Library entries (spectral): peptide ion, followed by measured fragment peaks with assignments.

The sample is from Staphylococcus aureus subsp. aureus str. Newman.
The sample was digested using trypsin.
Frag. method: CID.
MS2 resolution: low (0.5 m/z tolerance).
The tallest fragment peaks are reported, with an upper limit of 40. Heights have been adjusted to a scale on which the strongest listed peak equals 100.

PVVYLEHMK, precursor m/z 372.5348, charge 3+
[
• 136.1 = 5.0 <imm. Y>
• 147.1 = 4.9 <y1>
• 169.1 = 20.2 <a2>
• 197.1 = 18.8 <b2>
• 199.1 = 3.4
• 208.1 = 7.3 <y3++>
• 235.1 = 14.5
• 263.3 = 11.6
• 269.1 = 3.9
• 272.8 = 3.8 <y4++>
• 278.2 = 8.2 <y2>
• 296.2 = 5.3 <b3>
• 329.1 = 4.1 <y5++>
• 342.5 = 4.1
• 350.6 = 4.5
• 355.1 = 5.5
• 357.3 = 3.4
• 363.1 = 12.9
• 363.7 = 11.4
• 366.5 = 8.2 <p-H2O+++>
• 410.8 = 12.8 <y6++ or b7-H2O++>
• 415.2 = 15.7 <y3>
• 416.2 = 3.2 <y3 isotope>
• 419.9 = 18.7 <b7++>
• 431.2 = 3.2
• 459.1 = 20.1 <b4>
• 460.4 = 100.0 <y7++>
• 485.4 = 5.9 <b8++>
• 494.4 = 11.9
• 501.8 = 7.3
• 508.6 = 4.2
• 509.8 = 32.6 <y8++>
• 526.3 = 5.7
• 544.2 = 20.6 <y4>
• 545.3 = 4.8 <y4 isotope>
• 572.4 = 6.9 <b5>
• 657.4 = 20.6 <y5>
• 658.4 = 6.4 <y5 isotope>
• 820.4 = 12.9 <y6>
• 821.4 = 4.8 <y6 isotope>
]
ID confidence: 0.99